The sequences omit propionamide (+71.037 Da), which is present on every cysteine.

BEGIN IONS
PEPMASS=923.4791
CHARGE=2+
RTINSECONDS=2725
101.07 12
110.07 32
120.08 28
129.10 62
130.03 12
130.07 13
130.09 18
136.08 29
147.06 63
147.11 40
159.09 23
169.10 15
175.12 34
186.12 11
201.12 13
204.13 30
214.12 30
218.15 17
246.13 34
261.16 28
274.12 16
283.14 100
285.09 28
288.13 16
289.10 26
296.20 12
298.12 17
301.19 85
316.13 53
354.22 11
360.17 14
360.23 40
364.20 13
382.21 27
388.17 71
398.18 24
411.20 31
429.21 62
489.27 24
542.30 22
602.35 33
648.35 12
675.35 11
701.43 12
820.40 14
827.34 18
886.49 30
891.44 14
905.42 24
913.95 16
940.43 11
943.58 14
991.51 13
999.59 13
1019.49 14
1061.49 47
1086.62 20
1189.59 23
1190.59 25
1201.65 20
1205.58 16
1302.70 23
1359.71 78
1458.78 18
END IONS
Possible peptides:
* VNCVGTDSINAVLEAAAK - 0.99
Modified residues: only the fixed ones
Elemental formula: C77H132N22O28S
Theoretical neutral mass: 1844.9302 Da
Cleavages seen: 14 of 17
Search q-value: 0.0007
Neutral mass: 1844.944 Da
Residues whose order the peaks leave open: V1-N2, N10-A11
Marked peaks: 129.10 (y1-H2O) | 130.09 (y1-NH3) | 147.11 (y1) | 186.12 (a2) | 201.12 (y2-NH3) | 214.12 (b2) | 218.15 (y2) | 360.17 (a3) | 360.23 (y4) | 388.17 (b3) | 489.27 (y5) | 602.35 (y6) | 701.43 (y7) | 886.49 (y9) | 999.59 (y10) | 1086.62 (y11) | 1201.65 (y12) | 1302.70 (y13) | 1359.71 (y14) | 1458.78 (y15)

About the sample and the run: Protease used: trypsin. Mass spectrometer used: Q Exactive.